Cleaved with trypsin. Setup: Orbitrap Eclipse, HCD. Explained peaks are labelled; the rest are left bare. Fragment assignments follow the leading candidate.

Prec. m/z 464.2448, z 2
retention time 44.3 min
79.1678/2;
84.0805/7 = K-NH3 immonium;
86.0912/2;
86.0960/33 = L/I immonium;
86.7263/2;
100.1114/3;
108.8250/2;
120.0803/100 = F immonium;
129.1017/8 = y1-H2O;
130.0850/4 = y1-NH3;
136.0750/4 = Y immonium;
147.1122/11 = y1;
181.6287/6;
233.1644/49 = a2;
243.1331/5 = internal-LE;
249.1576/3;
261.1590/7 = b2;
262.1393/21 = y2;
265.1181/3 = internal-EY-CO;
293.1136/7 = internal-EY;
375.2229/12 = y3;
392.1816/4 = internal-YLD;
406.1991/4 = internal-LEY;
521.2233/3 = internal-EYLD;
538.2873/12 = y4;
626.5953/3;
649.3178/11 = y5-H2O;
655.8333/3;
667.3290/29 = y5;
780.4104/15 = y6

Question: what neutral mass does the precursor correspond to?
In daltons, 926.475, from (m/z − 1.00728) × 2.

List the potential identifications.
FLEYLDK (99%)

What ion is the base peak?
The annotation at m/z 120.0803 is F immonium, which stands for the immonium ion of phenylalanine.

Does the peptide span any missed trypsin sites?
No.